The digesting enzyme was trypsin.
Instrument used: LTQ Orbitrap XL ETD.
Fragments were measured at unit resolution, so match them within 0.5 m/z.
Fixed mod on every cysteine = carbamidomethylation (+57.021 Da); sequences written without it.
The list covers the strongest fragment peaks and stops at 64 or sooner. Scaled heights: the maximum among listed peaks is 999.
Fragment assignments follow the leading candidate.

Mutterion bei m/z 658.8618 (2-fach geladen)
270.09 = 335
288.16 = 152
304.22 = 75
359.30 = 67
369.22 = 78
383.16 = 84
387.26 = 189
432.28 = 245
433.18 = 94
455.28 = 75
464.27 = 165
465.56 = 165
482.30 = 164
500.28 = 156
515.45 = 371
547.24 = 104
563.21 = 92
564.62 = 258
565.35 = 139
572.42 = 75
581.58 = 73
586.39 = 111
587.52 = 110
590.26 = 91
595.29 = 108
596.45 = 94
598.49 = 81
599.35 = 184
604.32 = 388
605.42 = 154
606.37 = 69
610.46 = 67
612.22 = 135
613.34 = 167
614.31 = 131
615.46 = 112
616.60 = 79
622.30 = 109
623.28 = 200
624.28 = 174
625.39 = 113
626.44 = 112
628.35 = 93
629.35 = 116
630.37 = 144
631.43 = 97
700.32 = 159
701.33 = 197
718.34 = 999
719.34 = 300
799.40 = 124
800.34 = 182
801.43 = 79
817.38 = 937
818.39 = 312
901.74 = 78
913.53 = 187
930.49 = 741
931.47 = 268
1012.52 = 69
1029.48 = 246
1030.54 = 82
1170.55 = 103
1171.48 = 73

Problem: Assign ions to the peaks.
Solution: 270.09 (b3-H2O), 288.16 (b3), 359.30 (a4), 369.22 (b4-H2O), 387.26 (b4), 432.28 (y3), 433.18 (y3 isotope), 482.30 (b5-H2O), 500.28 (b5), 515.45 (y9++), 547.24 (y4), 599.35 (b6), 604.32 (y5), 605.42 (y5 isotope), 700.32 (y6-H2O), 701.33 (y6-NH3), 718.34 (y6), 719.34 (y6 isotope), 799.40 (y7-H2O), 800.34 (y7-NH3), 801.43 (y7-NH3 isotope), 817.38 (y7), 818.39 (y7 isotope), 930.49 (y8), 931.47 (y8 isotope), 1012.52 (y9-NH3), 1029.48 (y9), 1030.54 (y9 isotope), 1170.55 (b11), 1171.48 (b11 isotope)

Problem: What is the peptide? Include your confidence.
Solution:
  STVVLVNGDREK (99%)

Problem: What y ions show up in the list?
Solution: y3, y4, y5, y6, y7, y8 and y9.